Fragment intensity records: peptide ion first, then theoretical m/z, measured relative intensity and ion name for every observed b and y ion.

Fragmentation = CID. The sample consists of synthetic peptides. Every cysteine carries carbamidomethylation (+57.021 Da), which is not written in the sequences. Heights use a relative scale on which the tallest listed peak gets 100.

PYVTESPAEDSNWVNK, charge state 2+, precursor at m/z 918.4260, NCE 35
261.156 4 y2
360.192 14 b3
461.239 5 b4
546.303 6 y4
580.273 1 y10++
590.282 17 b5
660.346 4 y5
677.314 20 b6
747.378 15 y6
774.367 1 b7
788.368 5 y14++
845.404 3 b8
862.405 13 y7
869.900 2 y15++
974.447 7 b9
991.448 7 y8
1062.485 6 y9
1089.474 10 b10
1159.538 100 y10
1176.505 2 b11
1246.570 78 y11
1290.548 4 b12
1375.612 15 y12
1476.660 42 y13
1575.729 17 y14
1689.739 2 b15

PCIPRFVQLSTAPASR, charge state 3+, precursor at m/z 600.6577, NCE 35
175.119 5 y1
215.624 3 y4++
258.091 22 b2
262.151 1 y2
312.668 2 b5++
333.188 2 y3
345.182 1 y7++
371.175 13 b3
386.202 2 b6++
401.725 2 y8++
430.241 39 y4
435.736 9 b7++
465.754 3 y9++
468.228 9 b4
499.766 44 b8++
501.278 30 y5
515.288 12 y10++
556.308 38 b9++
588.822 100 y11++
624.329 3 b5
650.348 20 b11++
666.873 2 y12++
685.866 19 b12++
689.358 33 y7
715.399 89 y13++
734.392 3 b13++
769.911 1 b14++
771.397 11 b6
771.941 68 y14++
802.442 17 y8
813.427 13 b15++
851.956 27 y15++
870.465 6 b7
930.500 4 y9
998.524 8 b8
1029.569 3 y10
1111.608 3 b9

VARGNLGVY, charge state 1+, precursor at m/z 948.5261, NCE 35
327.214 18 b3
338.171 3 y3
384.235 8 b4
451.255 2 y4
498.278 17 b5
611.362 10 b6
622.320 2 y6
668.384 32 b7
767.452 100 b8
778.421 23 y7
849.458 5 y8

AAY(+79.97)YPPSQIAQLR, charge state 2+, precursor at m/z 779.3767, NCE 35
288.203 3 y2
386.111 23 b3
416.262 4 y3
487.299 9 y4
505.293 16 y9++
549.174 48 b4
586.825 3 y10++
600.383 5 y5
646.227 5 b5
708.340 6 y11++
728.441 3 y6
743.280 1 b6
743.858 2 y12++
815.473 1 y7
830.312 2 b7
912.526 11 y8
958.371 3 b8
1009.579 100 y9
1071.455 7 b9
1142.492 4 b10
1172.642 11 y10
1270.550 5 b11
1383.634 4 b12

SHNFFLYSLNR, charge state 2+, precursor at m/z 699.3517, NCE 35
225.098 29 b2
289.162 3 y2
339.141 14 b3
402.246 5 y3
486.210 20 b4
489.278 30 y4
633.278 19 b5
652.341 48 y5
655.836 18 y10++
746.362 23 b6
765.425 42 y6
909.425 21 b7
912.494 66 y7
996.457 4 b8
1059.562 53 y8
1109.542 3 b9
1173.605 100 y9
1223.584 3 b10

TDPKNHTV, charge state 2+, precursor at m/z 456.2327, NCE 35
217.082 6 b2
219.134 2 y2
348.195 100 y6++
397.693 10 b7++
405.709 2 y7++
693.331 3 b6
695.383 13 y6

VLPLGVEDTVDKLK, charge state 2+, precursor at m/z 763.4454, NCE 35
388.292 2 y3
552.301 2 y10++
579.386 2 b6
608.843 1 y11++
657.369 100 y12++
703.435 3 y6
713.911 3 y13++
818.462 3 y7
947.504 5 y8
1046.573 2 y9
1103.594 6 y10
1138.599 2 b11
1266.694 1 b12
1313.731 6 y12
1379.778 2 b13

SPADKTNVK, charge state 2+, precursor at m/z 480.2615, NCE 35
147.113 11 y1
185.092 21 b2
246.181 5 y2
256.129 17 b3
295.187 3 y5++
352.701 8 y6++
357.674 3 b7++
360.224 8 y3
371.156 38 b4
388.219 56 y7++
407.209 8 b8++
436.745 100 y8++
461.272 33 y4
499.251 8 b5
589.367 46 y5
600.299 6 b6
704.394 65 y6
714.342 10 b7
775.431 56 y7
813.410 36 b8
872.484 2 y8

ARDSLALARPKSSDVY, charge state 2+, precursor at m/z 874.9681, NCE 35
343.172 7 b3
477.778 2 b9++
543.289 1 b5
590.352 5 b11++
614.326 8 b6
677.383 2 b13++
698.336 2 y6
703.886 1 y13++
727.410 9 b7
734.897 100 b14++
761.399 2 y14++
784.431 15 b15++
795.388 9 y7
798.447 5 b8
839.450 2 y15++
951.489 2 y8
954.548 7 b9
1022.527 4 y9
1135.611 4 y10
1206.648 5 y11
1319.732 2 y12
1406.764 12 y13
1521.791 6 y14